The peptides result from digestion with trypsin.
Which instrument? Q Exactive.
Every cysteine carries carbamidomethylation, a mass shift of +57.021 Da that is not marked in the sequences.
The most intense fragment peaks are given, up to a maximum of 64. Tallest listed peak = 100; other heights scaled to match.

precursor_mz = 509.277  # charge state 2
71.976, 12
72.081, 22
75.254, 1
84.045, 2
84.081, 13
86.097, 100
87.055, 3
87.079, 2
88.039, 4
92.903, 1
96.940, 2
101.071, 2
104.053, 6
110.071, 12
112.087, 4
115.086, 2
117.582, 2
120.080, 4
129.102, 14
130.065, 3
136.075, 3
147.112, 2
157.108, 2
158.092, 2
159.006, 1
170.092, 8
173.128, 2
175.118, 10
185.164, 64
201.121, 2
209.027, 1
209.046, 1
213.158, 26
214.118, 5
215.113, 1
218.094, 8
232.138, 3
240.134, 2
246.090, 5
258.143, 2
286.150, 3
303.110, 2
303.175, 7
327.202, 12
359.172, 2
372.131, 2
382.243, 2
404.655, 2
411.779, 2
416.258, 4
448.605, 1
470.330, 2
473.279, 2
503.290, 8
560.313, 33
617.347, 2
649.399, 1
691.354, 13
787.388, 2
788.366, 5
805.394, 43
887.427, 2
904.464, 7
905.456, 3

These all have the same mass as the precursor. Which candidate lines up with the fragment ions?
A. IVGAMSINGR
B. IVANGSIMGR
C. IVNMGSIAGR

Answer: C

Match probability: 99%
Ions assigned: 72.08 (immonium V), 86.10 (immonium L/I), 87.06 (immonium N), 104.05 (immonium M), 112.09 (immonium R-NH3), 157.11 (y1-H2O), 158.09 (y1-NH3), 173.13 (internal-SI-CO), 175.12 (y1), 185.16 (a2), 201.12 (internal-SI), 213.16 (b2), 214.12 (internal-VN), 215.11 (y2-NH3), 218.09 (internal-NM-CO), 232.14 (y2), 240.13 (internal-GSI-H2O), 246.09 (internal-NM), 258.14 (internal-GSI), 286.15 (y3-NH3), 303.11 (internal-NMG), 303.18 (y3), 327.20 (b3), 416.26 (y4), 503.29 (y5), 560.31 (y6), 691.35 (y7), 787.39 (y8-H2O), 788.37 (y8-NH3), 805.39 (y8), 887.43 (y9-NH3), 904.46 (y9)